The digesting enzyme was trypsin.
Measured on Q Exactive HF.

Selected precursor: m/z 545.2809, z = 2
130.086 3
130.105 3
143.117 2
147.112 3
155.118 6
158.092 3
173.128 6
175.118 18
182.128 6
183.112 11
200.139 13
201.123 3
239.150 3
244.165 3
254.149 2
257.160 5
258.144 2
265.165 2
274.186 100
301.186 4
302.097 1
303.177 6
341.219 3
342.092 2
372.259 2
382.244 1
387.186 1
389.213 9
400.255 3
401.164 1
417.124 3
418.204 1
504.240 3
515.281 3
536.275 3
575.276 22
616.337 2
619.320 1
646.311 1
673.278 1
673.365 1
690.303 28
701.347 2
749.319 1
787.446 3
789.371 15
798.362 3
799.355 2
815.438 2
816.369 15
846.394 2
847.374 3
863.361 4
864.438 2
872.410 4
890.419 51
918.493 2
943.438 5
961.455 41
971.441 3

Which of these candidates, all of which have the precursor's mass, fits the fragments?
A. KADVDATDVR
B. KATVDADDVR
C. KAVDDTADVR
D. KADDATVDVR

Answer: B

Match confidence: secure
Explained peaks: {"y1 +R": 175.118, "y2 +V": 274.186, "y3 +D": 389.213, "y4 +D": 504.240, "y5 +A": 575.276, "y6 +D": 690.303, "y7 +V": 789.371, "y8 +T": 890.419, "y9 +A": 961.455, "b2 +KA": 200.139, "b3 +T": 301.186, "b4 +V": 400.255, "b5 +D": 515.281, "b5++": 258.144, "b7 +AD": 701.347, "b8 +D": 816.369, "y1-NH3": 158.092, "y2-NH3": 257.160, "y6-NH3": 673.278, "y8-H2O": 872.410, "y9-H2O": 943.438, "b2-H2O": 182.128, "b2-NH3": 183.112, "b4-H2O": 382.244, "b8-H2O": 798.362, "a4": 372.259, "parent-H2O++": 536.275, "int(TV-CO)": 173.128, "int(TV)": 201.123, "int(DAD)": 302.097, "int(ATVD)": 387.186, "int(VDAD)": 401.164, "int(DADD)": 417.124}